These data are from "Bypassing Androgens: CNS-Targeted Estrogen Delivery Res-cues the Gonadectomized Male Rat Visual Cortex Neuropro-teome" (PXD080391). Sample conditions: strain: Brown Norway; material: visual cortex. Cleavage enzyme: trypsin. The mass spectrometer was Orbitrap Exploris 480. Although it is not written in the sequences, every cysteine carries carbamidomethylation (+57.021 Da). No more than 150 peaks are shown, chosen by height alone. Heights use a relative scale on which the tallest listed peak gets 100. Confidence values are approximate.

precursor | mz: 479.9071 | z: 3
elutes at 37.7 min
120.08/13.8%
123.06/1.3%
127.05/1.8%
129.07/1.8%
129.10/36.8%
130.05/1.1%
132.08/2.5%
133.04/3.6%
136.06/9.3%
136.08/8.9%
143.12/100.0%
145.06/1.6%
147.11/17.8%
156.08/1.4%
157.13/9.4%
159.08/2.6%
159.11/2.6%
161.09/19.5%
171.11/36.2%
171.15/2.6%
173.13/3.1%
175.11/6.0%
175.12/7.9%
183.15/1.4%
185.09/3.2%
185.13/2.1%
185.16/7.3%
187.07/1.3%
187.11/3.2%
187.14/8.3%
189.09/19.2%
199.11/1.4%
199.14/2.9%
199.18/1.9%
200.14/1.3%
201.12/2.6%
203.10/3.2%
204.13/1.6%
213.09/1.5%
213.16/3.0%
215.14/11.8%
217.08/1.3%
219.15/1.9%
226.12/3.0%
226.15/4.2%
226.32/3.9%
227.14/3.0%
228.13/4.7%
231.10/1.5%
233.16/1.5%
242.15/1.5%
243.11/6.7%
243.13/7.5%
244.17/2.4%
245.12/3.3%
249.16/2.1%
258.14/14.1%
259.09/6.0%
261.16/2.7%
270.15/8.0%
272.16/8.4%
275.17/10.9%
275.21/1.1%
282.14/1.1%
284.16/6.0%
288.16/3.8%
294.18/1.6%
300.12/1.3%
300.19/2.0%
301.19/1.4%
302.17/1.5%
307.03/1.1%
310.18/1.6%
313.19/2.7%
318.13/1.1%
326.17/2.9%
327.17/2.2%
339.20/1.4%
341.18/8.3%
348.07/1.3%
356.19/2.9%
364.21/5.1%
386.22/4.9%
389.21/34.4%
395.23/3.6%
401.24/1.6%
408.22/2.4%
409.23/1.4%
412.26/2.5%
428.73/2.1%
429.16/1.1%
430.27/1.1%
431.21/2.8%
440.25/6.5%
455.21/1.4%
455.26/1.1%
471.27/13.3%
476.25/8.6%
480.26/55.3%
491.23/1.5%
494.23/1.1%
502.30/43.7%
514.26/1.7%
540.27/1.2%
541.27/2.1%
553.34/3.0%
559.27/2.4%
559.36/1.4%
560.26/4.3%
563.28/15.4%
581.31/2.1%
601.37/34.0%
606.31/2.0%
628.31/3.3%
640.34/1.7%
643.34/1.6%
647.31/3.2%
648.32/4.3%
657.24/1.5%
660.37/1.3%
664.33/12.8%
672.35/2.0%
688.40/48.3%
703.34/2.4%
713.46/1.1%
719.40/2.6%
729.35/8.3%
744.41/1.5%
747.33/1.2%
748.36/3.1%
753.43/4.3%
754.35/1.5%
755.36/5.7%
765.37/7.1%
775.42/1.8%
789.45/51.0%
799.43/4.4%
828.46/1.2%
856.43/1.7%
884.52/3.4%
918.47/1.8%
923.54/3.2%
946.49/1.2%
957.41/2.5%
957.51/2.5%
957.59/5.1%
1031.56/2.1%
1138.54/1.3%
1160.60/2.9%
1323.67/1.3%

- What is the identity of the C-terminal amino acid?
  Residue: lysine (K).

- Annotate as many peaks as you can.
  y1-H2O 129.10, y1 147.11, a2 161.09, b2 189.09, y2-NH3 258.14, y2 275.17, y5^2 282.14, b3-H2O 284.16, b3 302.17, y3 389.21, b4 431.21, y4 476.25, b5 560.26, y5 563.28, y6 664.33, y7 765.37

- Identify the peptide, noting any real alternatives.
  STIEEITTSSNQK (near certain, 99%)
Further peaks fit a co-eluting peptide: GLTSVINQK (2+, m/z 480.28): b2 171.11, b3 272.16, y4 502.30, y5 601.37, y6 688.40, y7 789.45